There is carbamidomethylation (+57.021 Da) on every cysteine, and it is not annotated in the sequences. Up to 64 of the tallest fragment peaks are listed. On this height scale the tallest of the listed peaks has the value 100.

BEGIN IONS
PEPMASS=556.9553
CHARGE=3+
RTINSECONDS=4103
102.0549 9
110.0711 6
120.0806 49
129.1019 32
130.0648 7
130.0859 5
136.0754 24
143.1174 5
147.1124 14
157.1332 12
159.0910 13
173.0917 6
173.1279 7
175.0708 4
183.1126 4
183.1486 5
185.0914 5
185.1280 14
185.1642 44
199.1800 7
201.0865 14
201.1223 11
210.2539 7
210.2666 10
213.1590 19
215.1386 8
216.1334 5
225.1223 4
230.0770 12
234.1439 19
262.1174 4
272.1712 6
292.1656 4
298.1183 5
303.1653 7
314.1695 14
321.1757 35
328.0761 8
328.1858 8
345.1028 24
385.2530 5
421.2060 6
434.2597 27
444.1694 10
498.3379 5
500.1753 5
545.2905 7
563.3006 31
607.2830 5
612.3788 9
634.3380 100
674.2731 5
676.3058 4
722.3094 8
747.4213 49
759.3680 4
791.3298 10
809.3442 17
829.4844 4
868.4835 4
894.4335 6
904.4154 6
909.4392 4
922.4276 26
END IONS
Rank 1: YKEWDSLLAELSSK
P(correct): 0.99
Also possible: -
Monoisotopic mass: 1667.8407 Da; Explained intensity: 65%; Protein match: non-specific serine/threonine protein kinase (LOC116293636, A0A6P8HKP4); Location: 70-83
Peak identities: y1 147.1124; y2 234.1439; y3 321.1757; y4 434.2597; y5 563.3006; y6 634.3380; y7 747.4213; b2 292.1656; b3 421.2060; b4 607.2830; b5 722.3094; b6 809.3442; b7 922.4276; y1-H2O 129.1019; y1-NH3 130.0859; y2-H2O 216.1334; y3-H2O 303.1653; y5-H2O 545.2905; b6-H2O 791.3298; b7-H2O 904.4154; a7 894.4335; int(LA-CO) 157.1332; int(AE-CO) 173.0917; int(SL-CO) 173.1279; int(SS) 175.0708; int(SL-H2O) 183.1126; int(LA) 185.1280; int(AE) 201.0865; int(SL) 201.1223; int(LAE) 314.1695; imm E 102.0549; imm Y 136.0754; imm W 159.0910

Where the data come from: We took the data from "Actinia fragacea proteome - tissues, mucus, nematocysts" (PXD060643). The sample comes from Actinia fragacea. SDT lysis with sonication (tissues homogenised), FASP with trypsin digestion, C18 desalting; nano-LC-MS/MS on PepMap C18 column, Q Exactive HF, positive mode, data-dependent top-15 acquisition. Experimental condition: material: nematocysts; extract: SDT buffer protein extract, trypsin digest. Digestion of the proteins employed trypsin. MS/MS acquired on Q Exactive HF.